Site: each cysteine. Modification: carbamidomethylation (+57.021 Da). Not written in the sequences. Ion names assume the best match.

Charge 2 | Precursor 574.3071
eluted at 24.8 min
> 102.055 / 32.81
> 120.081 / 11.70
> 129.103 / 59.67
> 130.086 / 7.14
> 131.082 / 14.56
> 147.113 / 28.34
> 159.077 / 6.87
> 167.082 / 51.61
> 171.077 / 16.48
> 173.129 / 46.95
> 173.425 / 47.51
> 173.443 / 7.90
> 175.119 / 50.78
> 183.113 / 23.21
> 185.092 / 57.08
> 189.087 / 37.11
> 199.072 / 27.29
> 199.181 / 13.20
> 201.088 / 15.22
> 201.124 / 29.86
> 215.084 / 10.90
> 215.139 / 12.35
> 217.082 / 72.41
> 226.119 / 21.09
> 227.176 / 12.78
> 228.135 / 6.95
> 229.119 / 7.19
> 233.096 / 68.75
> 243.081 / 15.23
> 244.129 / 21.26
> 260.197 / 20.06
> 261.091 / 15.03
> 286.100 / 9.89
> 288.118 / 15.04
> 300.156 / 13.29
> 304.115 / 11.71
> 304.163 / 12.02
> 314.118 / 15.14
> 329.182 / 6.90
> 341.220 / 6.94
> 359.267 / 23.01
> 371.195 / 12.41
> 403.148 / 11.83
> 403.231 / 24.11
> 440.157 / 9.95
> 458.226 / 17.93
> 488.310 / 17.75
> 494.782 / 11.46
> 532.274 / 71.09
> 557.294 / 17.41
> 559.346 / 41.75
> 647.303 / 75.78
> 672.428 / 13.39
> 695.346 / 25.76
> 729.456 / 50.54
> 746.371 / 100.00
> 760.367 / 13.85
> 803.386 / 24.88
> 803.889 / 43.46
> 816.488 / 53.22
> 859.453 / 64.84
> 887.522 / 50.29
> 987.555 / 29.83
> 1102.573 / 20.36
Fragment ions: y1 +K (147.113) | y2 +I (260.197) | y3 +V (359.267) | y4 +E (488.310) | y5 +A (559.346) | y6 +L (672.428) | y7 +G (729.456) | y8 +S (816.488) | y9 +A (887.522) | b2 +EM (261.091) | y1-H2O (129.103) | y1-NH3 (130.086) | b2-H2O (243.081) | b3-H2O (314.118) | a1 (102.055) | a2 (233.096) | internal AEV (300.156) | internal ASGL (329.182) | internal GLAE (371.195)
Candidate: EMASGLAEVIK 0.99
PTMs: none | Molecular formula: C49H86N12O17S | Error: +3.6 ppm | Matched intensity: 31% | Cleavages seen: 9 of 10 | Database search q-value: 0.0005 | Observed mass: 1146.600 Da | Order not shown by the fragments: E1-M2

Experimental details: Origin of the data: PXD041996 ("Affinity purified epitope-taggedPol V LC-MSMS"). The sample was sourced from Arabidopsis thaliana. The digestion used trypsin. The mass spectrometer used was Q Exactive, with HCD as the fragmentation method.